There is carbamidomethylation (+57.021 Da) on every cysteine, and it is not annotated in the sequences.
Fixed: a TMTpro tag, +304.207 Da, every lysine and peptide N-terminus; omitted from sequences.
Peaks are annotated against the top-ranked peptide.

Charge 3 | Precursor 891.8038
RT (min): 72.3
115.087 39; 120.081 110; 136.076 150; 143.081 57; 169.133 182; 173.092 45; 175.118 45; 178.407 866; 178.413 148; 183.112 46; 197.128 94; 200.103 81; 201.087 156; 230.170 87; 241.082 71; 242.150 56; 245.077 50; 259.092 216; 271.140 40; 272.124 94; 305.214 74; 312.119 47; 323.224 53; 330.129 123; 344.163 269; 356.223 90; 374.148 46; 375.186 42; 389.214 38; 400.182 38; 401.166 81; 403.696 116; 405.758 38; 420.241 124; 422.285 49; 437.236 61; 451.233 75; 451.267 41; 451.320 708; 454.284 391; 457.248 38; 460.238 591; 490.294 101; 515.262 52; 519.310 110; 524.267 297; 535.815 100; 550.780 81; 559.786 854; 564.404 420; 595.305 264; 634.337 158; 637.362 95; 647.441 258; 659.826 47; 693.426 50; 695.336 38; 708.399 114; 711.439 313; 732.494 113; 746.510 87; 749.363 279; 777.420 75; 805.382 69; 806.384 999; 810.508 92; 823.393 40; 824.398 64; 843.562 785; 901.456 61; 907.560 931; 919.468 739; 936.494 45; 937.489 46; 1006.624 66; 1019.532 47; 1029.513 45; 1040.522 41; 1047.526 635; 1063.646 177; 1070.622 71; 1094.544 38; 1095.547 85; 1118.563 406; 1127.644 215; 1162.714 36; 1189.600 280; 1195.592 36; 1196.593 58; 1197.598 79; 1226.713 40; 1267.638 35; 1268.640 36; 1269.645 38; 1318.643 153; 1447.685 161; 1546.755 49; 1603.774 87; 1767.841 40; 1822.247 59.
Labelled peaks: y_1 +K 451.320, y_2 +I 564.404, y_3 +M(+15.99) 711.439, y_3(2+) 356.223, y_4 +V 810.508, y_4(2+) 405.758, y_5 +P 907.560, y_5(2+) 454.284, y_6 +Y 1070.622, y_6(2+) 535.815, y_7 +G 1127.644, y_8 +V 1226.713, b_1 +D 420.241, b_2 +V 519.310, b_3 +D 634.337, b_4 +D 749.363, b_5 +G 806.384, b_6 +L 919.468, b_7 +Q 1047.526, b_8 +A 1118.563, b_9 +A 1189.600, b_10 +E 1318.643, b_11 +E 1447.685, b_12 +V 1546.755, b_13 +G 1603.774, y_3-CH4SO 647.441, y_3-H2O 693.426, y_4-CH4SO 746.510, y_5-CH4SO 843.562, y_5-CH4SO(2+) 422.285, y_6-CH4SO 1006.624, y_7-CH4SO 1063.646, y_8-CH4SO 1162.714, b_6-H2O 901.456, b_7-H2O 1029.513, a_7 1019.532, internal AA-CO 115.087, internal AA 143.081, internal PV-CO 169.133, internal AE-CO 173.092, internal PV 197.128, internal QA 200.103, internal AE 201.087, internal EE-H2O 241.082, internal LQ 242.150, internal EE 259.092, internal QAA 271.140, internal AAE 272.124, internal VDD 330.129, internal PVM(+15.99) 344.163, internal QAAE 400.182, internal DDGL 401.166, internal PVM(+15.99)I 457.248, imm Y 136.076, whole tag 305.214
Top candidate: DVDDGLQAAEEVGYPVM(+15.99)IK, probability 0.99
Chemical formula: C105[13C]14H191N23[15N]4O39S | Theoretical neutral mass: 2672.3864 Da | Precursor mass error: +1.2 ppm | Intensity explained: 67% | Bonds covered: 18 of 18 | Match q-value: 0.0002 | Source protein: Acetyl-CoA carboxylase 1 (ACACA, Q13085) | Protein's organism: Homo sapiens | Measured neutral mass: 2672.390 Da | Stretches of unproven order: none

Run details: The sample material stems from Homo sapiens. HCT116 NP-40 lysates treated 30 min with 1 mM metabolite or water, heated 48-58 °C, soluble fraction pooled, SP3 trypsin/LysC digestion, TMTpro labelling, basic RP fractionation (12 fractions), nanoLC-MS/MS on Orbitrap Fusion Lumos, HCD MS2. Experimental condition: strain: HCT116; material: cell lysate; extract: soluble fraction after 48-58 °C heat gradient; multiplexed treatments: water control, O-acetyl-ADP-ribose, ADP-ribose, nicotinamide, NAD, AMP (1 mM each). Protease used: trypsin. Recorded with HCD fragmentation (instrument: Orbitrap Fusion Lumos).